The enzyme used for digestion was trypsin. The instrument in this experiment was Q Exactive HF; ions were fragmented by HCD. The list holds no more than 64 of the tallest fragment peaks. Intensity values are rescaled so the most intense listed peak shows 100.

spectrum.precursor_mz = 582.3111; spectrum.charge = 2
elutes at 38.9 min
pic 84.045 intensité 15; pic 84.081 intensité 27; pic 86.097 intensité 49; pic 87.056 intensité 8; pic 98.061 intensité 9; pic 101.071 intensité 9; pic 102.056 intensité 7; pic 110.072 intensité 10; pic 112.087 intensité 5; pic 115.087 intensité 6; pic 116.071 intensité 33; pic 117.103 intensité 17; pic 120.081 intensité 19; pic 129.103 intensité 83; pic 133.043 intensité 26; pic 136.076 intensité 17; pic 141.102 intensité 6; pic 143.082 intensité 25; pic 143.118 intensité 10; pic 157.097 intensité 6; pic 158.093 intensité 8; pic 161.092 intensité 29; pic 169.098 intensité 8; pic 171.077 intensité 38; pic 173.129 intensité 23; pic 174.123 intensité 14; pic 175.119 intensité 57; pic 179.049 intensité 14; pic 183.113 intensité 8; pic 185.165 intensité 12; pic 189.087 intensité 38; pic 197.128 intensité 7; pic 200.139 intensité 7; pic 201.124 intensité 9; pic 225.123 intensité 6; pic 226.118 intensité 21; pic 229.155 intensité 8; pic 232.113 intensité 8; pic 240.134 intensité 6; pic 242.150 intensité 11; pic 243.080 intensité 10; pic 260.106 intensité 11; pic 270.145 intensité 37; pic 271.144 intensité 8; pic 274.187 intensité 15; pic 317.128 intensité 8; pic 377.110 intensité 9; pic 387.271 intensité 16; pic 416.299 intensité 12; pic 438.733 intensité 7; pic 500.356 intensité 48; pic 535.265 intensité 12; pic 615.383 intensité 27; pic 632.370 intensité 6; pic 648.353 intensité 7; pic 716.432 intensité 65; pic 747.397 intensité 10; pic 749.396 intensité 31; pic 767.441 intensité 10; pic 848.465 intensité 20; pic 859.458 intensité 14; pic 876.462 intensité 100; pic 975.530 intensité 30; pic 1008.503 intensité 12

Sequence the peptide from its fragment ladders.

The precursor m/z of 582.3111 at charge 2+ translates to a neutral mass of 1162.608 Da.

From a start of water plus a proton (19.018), the y ions read from the C-terminal end:
y1 175.119: +156.101 = R
y2 274.187: +99.068 = V
y3 387.271: +113.084 = L/I
y4 500.356: +113.085 = L/I
y5 615.383: +115.027 = D
y6 716.432: +101.049 = T
y7 876.462: +160.030 = C(+57.02)
y8 975.530: +99.068 = V
From: last y ion; to: whole peptide (MH+); difference: 188.08 = maybe S + T; order not shown

Together the steps give [gap 188.08]VC[Carbamidomethyl]TDLLVR, with each open stretch written as its mass. Leu and Ile weigh the same, so both are written L.

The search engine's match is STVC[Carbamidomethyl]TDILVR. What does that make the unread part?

Gap 188.08 -> ST (188.080)
The peptide's calculated mass is 1162.602 Da.

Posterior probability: 99%
Assigned peaks: imm L/I 86.097, imm R-NH3 112.087, imm C(cam) 133.043, y1-NH3 158.093, a2 161.092, b2-H2O 171.077, internal TV-CO 173.129, y1 175.119, internal TV-H2O 183.113, b2 189.087, internal TV 201.124, internal VC[Carbamidomethyl]-CO 232.113, internal VC[Carbamidomethyl] 260.106, b3-H2O 270.145, y2 274.187, internal C[Carbamidomethyl]TD 377.110, y3 387.271, y7++ 438.733, y4 500.356, y5 615.383, y6 716.432, y7 876.462, y8 975.530